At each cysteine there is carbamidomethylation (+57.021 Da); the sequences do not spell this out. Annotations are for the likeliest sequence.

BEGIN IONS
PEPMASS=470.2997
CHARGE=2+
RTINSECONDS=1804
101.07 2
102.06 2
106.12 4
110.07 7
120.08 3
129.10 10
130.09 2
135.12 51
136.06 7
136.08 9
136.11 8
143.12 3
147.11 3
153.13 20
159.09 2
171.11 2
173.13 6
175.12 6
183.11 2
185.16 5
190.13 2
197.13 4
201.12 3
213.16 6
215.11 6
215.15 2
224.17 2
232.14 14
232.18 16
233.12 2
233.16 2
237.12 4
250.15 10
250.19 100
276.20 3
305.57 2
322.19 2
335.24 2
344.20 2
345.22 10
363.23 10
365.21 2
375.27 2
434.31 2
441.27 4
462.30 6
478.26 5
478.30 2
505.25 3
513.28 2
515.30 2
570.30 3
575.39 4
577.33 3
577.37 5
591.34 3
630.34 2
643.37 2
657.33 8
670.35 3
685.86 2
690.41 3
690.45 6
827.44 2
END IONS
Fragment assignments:
153.13: y1
250.19: y2
365.21: y3
478.30: y4
577.37: y5
690.45: y6
250.15: b2
363.23: b3
462.30: b4
575.39: b5
135.12: y1-H2O
136.11: y1-NH3
232.18: y2-H2O
233.16: y2-NH3
232.14: b2-H2O
233.12: b2-NH3
345.22: b3-H2O
335.24: a3
434.31: a4
185.16: LV-CO internal
213.16: LV internal
441.27: LVLD internal
ID: DK[+6.0201]LVLDPK[+6.0201]
Assignment confidence: very strong
Modifications: a heavy SILAC label on K2 and a heavy SILAC label on K8
Monoisotopic mass: 938.5839 Da
Precursor mass error: +1.0 ppm
Explained intensity: 66%
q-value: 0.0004
Protein: Osteopontin (Spp1, P10923)
Observed mass: 938.585 Da
Residues whose order the peaks leave open: D1-K2

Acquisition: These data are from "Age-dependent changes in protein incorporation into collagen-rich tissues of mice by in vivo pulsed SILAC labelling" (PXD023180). The sample under study is from Mus musculus. Conditions of this sample: treatment: pulsed SILAC heavy lysine diet. Digestion protease: trypsin. MS/MS fragmentation: HCD.